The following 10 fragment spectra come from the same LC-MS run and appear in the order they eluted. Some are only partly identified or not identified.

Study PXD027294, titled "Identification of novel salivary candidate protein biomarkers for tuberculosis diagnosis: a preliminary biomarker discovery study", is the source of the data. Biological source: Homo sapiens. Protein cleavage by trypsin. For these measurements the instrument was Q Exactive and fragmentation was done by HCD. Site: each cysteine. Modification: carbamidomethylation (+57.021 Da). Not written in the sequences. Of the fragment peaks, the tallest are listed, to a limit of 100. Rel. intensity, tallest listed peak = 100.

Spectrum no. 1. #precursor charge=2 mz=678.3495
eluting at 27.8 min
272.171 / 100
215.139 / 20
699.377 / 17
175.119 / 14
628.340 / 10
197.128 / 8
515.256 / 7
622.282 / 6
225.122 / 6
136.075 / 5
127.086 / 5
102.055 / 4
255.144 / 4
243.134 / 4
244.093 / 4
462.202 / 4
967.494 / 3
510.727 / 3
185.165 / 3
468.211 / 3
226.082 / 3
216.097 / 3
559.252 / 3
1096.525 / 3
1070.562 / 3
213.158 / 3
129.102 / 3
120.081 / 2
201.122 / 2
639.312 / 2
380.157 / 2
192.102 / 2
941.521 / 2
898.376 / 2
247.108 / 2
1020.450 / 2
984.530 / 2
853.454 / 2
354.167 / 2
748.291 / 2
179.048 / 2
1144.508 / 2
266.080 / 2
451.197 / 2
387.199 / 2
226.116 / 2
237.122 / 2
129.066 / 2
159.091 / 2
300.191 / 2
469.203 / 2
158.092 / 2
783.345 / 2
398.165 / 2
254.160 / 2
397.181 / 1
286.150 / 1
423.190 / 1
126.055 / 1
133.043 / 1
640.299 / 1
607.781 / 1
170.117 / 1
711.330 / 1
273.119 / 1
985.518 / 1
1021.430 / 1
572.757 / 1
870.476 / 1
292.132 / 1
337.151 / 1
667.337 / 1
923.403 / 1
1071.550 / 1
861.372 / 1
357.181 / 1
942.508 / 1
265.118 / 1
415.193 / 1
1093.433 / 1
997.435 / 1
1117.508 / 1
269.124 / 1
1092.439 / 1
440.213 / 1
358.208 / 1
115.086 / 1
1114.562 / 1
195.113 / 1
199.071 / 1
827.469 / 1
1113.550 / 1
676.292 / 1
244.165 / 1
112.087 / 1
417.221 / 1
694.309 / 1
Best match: EIENK[Carbamyl]AIQDPR (confidence 90%)
Modifications: carbamylation on K5
Precursor mass error: +0.3 ppm
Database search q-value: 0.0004
From protein: Polymeric immunoglobulin receptor (PIGR, P01833)
Measured neutral mass: 1354.684 Da
Residues whose order the peaks leave open: E1-I2, E3-N4
Annotated peaks:
102.055: a1
112.087: imm(R-NH3)
158.092: y1-NH3
175.119: y1
215.139: a2
216.097: EN-CO internal
225.122: b2-H2O
226.082: EN-H2O internal
243.134: b2
244.093: EN internal
254.160: y2-H2O
255.144: y2-NH3
272.171: y2
286.150: NK[Carbamyl] internal
354.167: b3-H2O
387.199: y3
397.181: ENK[Carbamyl]-H2O internal
415.193: ENK[Carbamyl] internal
468.211: b4-H2O
515.256: y4
628.340: y5
639.312: b5-H2O
640.299: b5-NH3
699.377: y6
711.330: b6-NH3
853.454: y7-NH3
870.476: y7
967.494: y8-NH3

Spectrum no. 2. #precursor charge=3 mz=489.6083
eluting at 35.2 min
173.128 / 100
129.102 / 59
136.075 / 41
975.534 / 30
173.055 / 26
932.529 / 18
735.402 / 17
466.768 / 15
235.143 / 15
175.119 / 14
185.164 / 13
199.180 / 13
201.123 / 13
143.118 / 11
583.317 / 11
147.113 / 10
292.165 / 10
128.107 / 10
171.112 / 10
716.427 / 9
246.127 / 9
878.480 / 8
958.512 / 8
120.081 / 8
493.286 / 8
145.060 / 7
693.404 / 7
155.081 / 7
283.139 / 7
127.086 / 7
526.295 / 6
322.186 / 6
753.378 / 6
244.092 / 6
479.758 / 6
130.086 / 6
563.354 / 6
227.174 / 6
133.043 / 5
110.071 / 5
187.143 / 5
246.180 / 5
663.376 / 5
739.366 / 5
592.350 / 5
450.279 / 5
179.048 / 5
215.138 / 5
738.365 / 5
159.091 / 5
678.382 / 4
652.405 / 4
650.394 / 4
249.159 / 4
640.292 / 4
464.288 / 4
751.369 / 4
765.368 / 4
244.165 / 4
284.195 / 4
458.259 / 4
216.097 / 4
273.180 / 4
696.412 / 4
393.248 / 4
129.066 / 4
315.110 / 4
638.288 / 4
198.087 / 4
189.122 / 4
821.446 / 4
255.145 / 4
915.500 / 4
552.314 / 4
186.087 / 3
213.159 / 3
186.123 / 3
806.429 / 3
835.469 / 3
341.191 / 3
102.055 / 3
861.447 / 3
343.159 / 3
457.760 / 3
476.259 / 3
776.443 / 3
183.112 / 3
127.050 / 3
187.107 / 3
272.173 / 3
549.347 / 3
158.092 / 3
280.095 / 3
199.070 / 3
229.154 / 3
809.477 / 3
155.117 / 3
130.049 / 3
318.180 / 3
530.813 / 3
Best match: SIYKPGQTVK[Carbamyl]FR (confidence 70%); alternatively SIYK[Carbamyl]PGQTVKFR (confidence 15%); alternatively none of these (confidence 15%)
The doubt is over which residue is modified.
From protein: Alpha-2-macroglobulin (A2M, P01023)
Measured neutral mass: 1465.803 Da
Annotated peaks, taking the likeliest candidate:
120.081: imm(F)
136.075: imm(Y)
158.092: y1-NH3
173.128: a2
175.119: y1
183.112: b2-H2O
201.123: b2
283.139: PGQ internal
322.186: y2
476.259: y3-NH3
479.758: y8-NH3^2
493.286: y3
552.314: y9^2
592.350: y4
693.404: y5
861.447: y7-NH3
878.480: y7
958.512: y8-NH3
975.534: y8

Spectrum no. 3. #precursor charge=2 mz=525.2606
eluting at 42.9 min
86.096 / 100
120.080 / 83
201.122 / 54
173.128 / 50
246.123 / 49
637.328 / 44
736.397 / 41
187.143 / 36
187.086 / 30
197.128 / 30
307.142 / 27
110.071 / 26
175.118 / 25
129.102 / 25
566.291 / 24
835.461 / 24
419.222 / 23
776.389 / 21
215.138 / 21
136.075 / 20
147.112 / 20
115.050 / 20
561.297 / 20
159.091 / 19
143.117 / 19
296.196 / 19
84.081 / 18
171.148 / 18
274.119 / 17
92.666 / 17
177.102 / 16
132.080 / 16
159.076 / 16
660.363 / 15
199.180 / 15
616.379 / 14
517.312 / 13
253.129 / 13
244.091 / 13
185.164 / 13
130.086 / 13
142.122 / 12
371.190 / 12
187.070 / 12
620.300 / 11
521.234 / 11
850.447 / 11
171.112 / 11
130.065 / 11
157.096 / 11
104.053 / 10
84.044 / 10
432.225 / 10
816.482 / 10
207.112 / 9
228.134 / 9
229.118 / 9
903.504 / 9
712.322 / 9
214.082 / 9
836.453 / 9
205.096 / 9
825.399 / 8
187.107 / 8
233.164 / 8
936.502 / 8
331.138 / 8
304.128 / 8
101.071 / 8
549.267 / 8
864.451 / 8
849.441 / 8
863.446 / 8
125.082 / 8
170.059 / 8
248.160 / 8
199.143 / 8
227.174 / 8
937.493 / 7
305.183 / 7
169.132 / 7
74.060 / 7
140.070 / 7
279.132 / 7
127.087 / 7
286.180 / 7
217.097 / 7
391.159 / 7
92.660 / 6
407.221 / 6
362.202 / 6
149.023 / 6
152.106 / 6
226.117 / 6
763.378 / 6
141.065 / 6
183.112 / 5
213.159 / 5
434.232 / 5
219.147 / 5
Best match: SWGVVDVCK (confidence 80%); alternatively none of these (confidence 20%)
Measured neutral mass: 1048.507 Da
Annotated peaks:
84.081: imm(K-NH3)
129.102: y1-H2O
130.086: y1-NH3
147.112: y1
159.091: imm(W)
246.123: a2
274.119: b2
307.142: y2
331.138: b3
521.234: y4
620.300: y5
776.389: y7

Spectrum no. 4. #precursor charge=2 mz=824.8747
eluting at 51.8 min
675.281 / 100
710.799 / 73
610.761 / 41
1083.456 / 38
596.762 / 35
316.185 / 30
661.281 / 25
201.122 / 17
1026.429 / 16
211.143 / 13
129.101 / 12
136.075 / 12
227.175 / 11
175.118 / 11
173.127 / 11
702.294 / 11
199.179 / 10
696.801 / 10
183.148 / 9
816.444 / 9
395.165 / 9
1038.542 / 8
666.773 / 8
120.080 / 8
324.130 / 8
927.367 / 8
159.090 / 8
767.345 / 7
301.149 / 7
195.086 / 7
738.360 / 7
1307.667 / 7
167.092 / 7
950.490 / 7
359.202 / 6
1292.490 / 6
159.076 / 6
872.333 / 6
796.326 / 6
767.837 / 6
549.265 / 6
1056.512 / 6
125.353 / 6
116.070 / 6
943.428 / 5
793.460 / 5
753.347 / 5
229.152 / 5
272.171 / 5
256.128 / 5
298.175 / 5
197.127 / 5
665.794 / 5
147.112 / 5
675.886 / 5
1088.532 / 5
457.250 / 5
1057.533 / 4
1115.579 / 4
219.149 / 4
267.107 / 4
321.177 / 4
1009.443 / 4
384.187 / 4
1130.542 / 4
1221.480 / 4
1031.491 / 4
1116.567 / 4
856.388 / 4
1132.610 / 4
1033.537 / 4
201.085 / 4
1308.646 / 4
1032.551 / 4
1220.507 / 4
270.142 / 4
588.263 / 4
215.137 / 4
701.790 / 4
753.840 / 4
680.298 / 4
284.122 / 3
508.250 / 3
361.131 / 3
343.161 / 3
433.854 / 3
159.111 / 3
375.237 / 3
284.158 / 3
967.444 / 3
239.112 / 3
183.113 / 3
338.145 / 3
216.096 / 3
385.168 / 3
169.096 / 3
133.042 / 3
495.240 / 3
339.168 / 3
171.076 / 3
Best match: KGDTFSCMVGHEALP (confidence 99%)
Modifications: only the fixed ones
Precursor mass error: -2.2 ppm
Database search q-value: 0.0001
From protein: Immunoglobulin heavy constant alpha 1 (IGHA1, P01876)
Measured neutral mass: 1647.735 Da
Termini: one end was not made by the enzyme
Residues whose order the peaks leave open: K1-D3, T4-F5, S6-C7
Annotated peaks:
116.070: y1
120.080: imm(F)
133.042: imm(C(cam))
167.092: GH-CO internal
169.096: b2-NH3
195.086: GH internal
201.085: EA internal
211.143: y2-H2O
229.152: y2
239.112: HE-CO internal
267.107: HE internal
284.122: b3-NH3
301.149: b3
324.130: GHE internal
338.145: HEA internal
384.187: b4-H2O
385.168: b4-NH3
395.165: GHEA internal
549.265: b5
610.761: b11^2
665.794: y12-H2O^2
666.773: b12-NH3^2
675.281: b12^2
701.790: b13-H2O^2
702.294: b13-NH3^2
710.799: b13^2
767.345: b14^2
796.326: b7
927.367: b8
1026.429: b9
1083.456: b10
1220.507: b11

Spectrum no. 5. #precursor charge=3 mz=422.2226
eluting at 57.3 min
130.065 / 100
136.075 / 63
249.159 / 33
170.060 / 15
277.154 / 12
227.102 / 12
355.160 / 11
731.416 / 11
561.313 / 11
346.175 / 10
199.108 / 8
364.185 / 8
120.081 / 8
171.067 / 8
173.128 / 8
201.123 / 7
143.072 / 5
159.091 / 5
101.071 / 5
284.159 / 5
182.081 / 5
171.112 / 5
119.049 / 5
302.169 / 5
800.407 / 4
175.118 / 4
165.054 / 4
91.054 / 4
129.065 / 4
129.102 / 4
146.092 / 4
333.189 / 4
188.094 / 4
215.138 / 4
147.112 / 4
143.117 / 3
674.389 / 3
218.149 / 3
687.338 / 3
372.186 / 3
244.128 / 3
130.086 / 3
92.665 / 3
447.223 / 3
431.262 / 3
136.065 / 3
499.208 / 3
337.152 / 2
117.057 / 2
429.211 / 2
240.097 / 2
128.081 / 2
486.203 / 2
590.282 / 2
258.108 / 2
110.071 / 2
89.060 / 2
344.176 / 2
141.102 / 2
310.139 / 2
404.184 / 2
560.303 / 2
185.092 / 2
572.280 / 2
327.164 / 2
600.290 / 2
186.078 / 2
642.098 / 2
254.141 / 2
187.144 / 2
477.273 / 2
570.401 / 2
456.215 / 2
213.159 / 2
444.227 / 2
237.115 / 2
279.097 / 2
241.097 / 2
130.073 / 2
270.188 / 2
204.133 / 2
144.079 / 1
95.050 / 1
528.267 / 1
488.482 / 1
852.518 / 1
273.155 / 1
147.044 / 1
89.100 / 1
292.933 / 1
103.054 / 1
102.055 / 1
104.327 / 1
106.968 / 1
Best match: YLSLTPEQWK (confidence 90%)
Modifications: none
Precursor mass error: -3.1 ppm
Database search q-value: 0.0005
Measured neutral mass: 1263.646 Da
Termini: one end was not made by the enzyme
Residues whose order the peaks leave open: Y1-L2, E7-Q8
Annotated peaks:
101.071: imm(Q)
102.055: imm(E)
129.102: y1-H2O
130.086: y1-NH3
136.075: imm(Y)
147.112: y1
159.091: imm(W)
249.159: a2
277.154: b2
284.159: SLT-H2O internal
302.169: SLT internal
333.189: y2
337.152: PEQ-H2O internal
344.176: y5^2
346.175: b3-H2O
355.160: PEQ internal
364.185: b3
444.227: y3-NH3
477.273: b4
560.303: b5-H2O
572.280: y4-H2O
590.282: y4
687.338: y5

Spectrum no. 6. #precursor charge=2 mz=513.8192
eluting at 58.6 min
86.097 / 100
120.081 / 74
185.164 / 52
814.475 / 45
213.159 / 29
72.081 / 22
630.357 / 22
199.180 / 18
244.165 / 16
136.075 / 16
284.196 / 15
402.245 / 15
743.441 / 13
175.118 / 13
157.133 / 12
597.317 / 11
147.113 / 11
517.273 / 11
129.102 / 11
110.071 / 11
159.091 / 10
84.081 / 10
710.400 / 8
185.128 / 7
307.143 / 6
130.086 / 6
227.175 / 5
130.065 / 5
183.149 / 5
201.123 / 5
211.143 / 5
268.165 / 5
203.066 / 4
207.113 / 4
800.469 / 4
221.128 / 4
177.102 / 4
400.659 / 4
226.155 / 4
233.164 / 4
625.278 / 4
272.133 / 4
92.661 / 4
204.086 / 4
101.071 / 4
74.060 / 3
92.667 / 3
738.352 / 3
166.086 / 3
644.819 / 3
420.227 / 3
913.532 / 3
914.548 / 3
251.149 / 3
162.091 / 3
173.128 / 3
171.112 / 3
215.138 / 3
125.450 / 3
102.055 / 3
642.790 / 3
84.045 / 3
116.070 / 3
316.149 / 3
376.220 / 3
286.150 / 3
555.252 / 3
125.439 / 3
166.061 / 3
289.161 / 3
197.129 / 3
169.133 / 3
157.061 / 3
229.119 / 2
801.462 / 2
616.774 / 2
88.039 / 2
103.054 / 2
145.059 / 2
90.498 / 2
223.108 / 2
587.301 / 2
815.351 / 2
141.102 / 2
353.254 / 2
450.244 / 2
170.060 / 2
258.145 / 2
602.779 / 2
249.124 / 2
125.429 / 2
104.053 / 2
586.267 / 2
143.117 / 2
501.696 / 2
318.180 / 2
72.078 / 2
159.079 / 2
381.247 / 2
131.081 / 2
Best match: LVAILDINR (confidence 99%)
Modifications: none
Precursor mass error: +0.5 ppm
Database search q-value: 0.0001
From protein: Transketolase (TKT, P29401)
Measured neutral mass: 1025.624 Da
Termini: one end was not made by the enzyme
Residues whose order the peaks leave open: L1-V2
Annotated peaks:
72.081: imm(V)
86.097: imm(L/I)
88.039: imm(D)
143.117: VA-CO internal
157.133: AI-CO internal
171.112: VA internal
175.118: y1
185.128: AI internal
185.164: a2
199.180: IL-CO internal
201.123: LD-CO internal
213.159: b2
227.175: IL internal
229.119: LD internal
272.133: y2-NH3
284.196: b3
289.161: y2
402.245: y3
517.273: y4
630.357: y5
743.441: y6
814.475: y7

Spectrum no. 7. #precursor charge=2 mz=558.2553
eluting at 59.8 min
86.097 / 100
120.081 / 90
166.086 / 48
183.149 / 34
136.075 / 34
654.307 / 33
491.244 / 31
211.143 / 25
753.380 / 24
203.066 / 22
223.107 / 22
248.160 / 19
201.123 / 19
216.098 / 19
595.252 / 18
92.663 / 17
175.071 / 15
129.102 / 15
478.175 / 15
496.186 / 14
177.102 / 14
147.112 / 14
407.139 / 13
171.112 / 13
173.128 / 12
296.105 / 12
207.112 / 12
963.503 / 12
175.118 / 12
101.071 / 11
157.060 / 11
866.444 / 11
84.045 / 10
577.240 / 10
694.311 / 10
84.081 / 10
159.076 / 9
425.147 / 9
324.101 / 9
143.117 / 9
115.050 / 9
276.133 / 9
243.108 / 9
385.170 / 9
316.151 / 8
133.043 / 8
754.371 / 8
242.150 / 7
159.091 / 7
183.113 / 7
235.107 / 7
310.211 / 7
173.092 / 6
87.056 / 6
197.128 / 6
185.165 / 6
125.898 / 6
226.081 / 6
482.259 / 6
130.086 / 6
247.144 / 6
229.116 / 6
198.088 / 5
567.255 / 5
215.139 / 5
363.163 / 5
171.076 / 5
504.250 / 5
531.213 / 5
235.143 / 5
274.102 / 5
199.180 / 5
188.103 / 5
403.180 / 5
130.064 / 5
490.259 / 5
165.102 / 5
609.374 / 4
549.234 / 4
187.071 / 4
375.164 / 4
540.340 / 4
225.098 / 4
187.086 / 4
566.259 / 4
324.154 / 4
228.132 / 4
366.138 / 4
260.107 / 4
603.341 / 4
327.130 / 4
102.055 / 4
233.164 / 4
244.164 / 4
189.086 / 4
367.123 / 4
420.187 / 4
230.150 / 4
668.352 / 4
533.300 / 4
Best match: SDISFQNTGF (confidence 90%)
Modifications: none
Precursor mass error: +2.6 ppm
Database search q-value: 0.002
From protein: Scavenger receptor cysteine-rich domain-containing protein DMBT1 (DMBT1, Q9UGM3)
Measured neutral mass: 1114.496 Da
Termini: one end was not made by the enzyme
Residues whose order the peaks leave open: S1-D2, Q6-N7
Annotated peaks:
84.045: imm(Q-NH3)
86.097: imm(L/I)
87.056: imm(N)
101.071: imm(Q)
120.081: imm(F)
166.086: y1
175.071: a2
203.066: b2
223.107: y2
316.151: b3
324.154: y3
363.163: SFQ internal
385.170: b4-H2O
403.180: b4
420.187: y4-H2O
549.234: y5-NH3
566.259: y5

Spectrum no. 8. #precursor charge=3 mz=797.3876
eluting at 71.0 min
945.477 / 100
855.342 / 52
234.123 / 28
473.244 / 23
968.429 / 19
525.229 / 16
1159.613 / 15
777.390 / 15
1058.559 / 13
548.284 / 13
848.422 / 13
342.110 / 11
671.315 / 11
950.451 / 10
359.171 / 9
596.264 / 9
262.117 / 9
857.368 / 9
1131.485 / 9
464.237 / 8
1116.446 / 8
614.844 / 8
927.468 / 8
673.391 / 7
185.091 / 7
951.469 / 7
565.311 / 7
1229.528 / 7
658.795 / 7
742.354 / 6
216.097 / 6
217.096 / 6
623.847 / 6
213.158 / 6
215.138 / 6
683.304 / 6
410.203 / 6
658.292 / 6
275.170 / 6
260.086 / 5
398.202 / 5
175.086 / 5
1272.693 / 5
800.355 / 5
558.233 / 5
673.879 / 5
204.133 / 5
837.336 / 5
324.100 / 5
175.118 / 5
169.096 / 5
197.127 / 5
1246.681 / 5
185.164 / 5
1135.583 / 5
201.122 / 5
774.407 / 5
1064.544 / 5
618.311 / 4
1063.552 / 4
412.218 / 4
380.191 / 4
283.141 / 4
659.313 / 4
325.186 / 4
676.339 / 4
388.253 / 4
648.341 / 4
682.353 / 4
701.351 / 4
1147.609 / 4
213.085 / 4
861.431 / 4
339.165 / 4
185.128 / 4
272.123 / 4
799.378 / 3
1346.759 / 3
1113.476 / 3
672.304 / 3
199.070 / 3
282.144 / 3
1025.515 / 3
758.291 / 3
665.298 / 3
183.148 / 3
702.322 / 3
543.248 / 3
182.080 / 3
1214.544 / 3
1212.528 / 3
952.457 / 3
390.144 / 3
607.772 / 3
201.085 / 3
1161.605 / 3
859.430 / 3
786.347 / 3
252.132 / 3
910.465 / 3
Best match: LAGK[Carbamyl]PTHVNVSVVMAEVDGTCY (confidence 15%); alternatively [Carbamyl]-LAGKPTHVNVSVVMAEVDGTCY (confidence 10%); alternatively none of these (confidence 75%)
The doubt is over which residue is modified.
Measured neutral mass: 2389.141 Da
Annotated peaks, taking the likeliest candidate:
182.080: y1
185.128: b2
324.100: y2-H2O
342.110: y2
565.311: b11-H2O^2
614.844: b12-H2O^2
623.847: b12^2
673.391: b13^2
774.407: b15^2
1147.609: b11
1246.681: b12

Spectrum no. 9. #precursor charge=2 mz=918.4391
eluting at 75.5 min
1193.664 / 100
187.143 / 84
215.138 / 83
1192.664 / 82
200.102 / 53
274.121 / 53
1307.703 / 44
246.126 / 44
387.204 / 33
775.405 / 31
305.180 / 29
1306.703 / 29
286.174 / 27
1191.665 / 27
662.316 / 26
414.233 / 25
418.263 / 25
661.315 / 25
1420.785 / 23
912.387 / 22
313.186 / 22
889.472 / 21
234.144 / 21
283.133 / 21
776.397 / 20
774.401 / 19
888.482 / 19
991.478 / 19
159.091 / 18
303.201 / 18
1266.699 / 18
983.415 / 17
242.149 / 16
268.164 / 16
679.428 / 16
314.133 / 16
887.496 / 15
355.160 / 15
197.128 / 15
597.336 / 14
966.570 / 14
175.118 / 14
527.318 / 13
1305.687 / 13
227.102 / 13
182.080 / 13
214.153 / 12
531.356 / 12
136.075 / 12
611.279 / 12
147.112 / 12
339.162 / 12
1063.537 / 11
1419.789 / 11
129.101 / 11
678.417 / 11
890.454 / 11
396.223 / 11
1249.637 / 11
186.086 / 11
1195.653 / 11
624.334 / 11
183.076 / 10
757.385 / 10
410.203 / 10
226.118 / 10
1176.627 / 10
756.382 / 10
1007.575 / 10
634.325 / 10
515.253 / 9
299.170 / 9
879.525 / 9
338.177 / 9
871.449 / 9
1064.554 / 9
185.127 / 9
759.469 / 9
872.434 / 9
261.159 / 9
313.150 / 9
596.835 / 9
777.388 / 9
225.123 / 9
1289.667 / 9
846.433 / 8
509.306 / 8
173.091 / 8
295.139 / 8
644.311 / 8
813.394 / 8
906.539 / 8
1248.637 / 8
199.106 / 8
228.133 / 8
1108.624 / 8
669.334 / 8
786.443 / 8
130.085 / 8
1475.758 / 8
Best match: CLLPGQSGPLCDALATY (confidence 65%); alternatively none of these (confidence 35%)
Measured neutral mass: 1834.864 Da
Annotated peaks:
136.075: imm(Y)
182.080: y1
246.126: a2
274.121: b2
283.133: y2
387.204: b3
669.334: b6
756.382: b7
813.394: b8

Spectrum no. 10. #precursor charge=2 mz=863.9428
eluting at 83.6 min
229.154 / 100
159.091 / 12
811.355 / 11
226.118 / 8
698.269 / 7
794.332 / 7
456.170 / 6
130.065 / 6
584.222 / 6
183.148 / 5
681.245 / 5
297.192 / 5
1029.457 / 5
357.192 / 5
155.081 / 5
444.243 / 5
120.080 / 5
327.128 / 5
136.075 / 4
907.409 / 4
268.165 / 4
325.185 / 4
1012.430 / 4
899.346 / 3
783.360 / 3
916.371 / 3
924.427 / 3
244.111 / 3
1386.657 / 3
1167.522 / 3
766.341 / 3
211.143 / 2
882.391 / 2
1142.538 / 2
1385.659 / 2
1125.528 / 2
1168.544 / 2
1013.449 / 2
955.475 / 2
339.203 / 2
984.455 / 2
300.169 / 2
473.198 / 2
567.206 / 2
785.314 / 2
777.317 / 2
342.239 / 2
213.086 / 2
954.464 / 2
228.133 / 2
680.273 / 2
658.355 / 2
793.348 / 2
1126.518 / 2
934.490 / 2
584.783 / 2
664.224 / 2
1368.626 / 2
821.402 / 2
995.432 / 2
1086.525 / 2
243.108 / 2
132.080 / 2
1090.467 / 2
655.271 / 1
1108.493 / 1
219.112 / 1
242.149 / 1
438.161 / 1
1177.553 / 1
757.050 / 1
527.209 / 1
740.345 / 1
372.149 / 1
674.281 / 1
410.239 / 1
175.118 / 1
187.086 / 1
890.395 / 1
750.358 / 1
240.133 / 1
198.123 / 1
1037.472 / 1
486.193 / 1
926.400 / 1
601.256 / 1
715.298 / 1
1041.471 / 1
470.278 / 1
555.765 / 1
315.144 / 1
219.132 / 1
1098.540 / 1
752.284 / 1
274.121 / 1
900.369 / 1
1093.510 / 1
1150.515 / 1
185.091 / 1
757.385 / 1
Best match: FAPDNEQNILWGLPL (confidence 99%)
Modifications: none
Precursor mass error: -0.9 ppm
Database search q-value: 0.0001
From protein: Protein LEG1 homolog (LEG1, Q6P5S2)
Measured neutral mass: 1725.871 Da
Termini: one end was not made by the enzyme
Residues whose order the peaks leave open: F1-A2, P3-E6, Q7-N8, W11-G12, P14-L15
Annotated peaks:
120.080: imm(F)
159.091: imm(W)
185.091: PD-CO internal
211.143: y2-H2O
213.086: PD internal
219.112: b2
228.133: NI internal
229.154: y2
243.108: QN internal
268.165: GLP internal
300.169: LW internal
327.128: PDN internal
342.239: y3
357.192: LWG internal
372.149: NEQ internal
456.170: PDNE internal
486.193: NEQN internal
674.281: b6
698.269: PDNEQN internal
785.314: b7-NH3
899.346: b8-NH3
916.371: b8
1012.430: b9-NH3
1029.457: b9
1125.528: b10-NH3
1142.538: b10
1368.626: b12-NH3
1385.659: b12
1386.657: b12 13C